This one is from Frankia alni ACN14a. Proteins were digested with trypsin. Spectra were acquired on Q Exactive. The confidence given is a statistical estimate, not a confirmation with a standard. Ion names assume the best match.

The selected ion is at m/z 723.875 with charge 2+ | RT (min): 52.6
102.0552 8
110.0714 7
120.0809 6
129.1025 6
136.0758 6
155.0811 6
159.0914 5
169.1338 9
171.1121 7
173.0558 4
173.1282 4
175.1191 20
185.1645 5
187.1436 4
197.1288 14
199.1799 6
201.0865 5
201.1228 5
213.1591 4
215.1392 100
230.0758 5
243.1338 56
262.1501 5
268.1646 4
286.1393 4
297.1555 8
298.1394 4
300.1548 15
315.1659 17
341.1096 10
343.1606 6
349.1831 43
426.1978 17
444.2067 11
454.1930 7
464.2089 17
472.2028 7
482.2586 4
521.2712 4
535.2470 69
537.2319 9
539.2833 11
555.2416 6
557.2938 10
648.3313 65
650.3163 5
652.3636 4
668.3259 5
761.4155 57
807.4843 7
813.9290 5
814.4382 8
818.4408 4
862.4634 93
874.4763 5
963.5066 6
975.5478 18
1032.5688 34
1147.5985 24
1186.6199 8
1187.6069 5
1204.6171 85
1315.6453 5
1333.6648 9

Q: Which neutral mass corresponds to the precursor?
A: A neutral mass of 1445.735 Da follows from (m/z − 1.00728) × 2.

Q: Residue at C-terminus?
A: It is arginine (R).

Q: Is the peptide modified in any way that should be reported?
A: Negative.

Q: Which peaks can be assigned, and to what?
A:
175.1191,y1 +R
262.1501,y2 +S
349.1831,y3 +S
464.2089,y4 +D
535.2470,y5 +A
648.3313,y6 +I
761.4155,y7 +L
862.4634,y8 +T
975.5478,y9 +L
1032.5688,y10 +G
1147.5985,y11 +D
1204.6171,y12 +G
1333.6648,y13 +E
243.1338,b2 +LE
300.1548,b3 +G
472.2028,b5 +DG
1315.6453,y13-H2O
454.1930,b5-H2O
668.3259,b7-H2O
215.1392,a2
444.2067,a5
171.1121,int. GL
173.0558,int. GD
230.0758,int. GDG
286.1393,int. DGL
343.1606,int. GDGL
102.0552,immonium E

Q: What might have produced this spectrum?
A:
#1 LEGDGLTLIADSSR (0.99)

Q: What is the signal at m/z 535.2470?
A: m/z 535.2470 corresponds to y5, i.e. the last 5 residues (ADSSR), charge 1+.

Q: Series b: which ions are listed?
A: b2, b3 and b5.

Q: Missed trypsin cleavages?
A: It has none.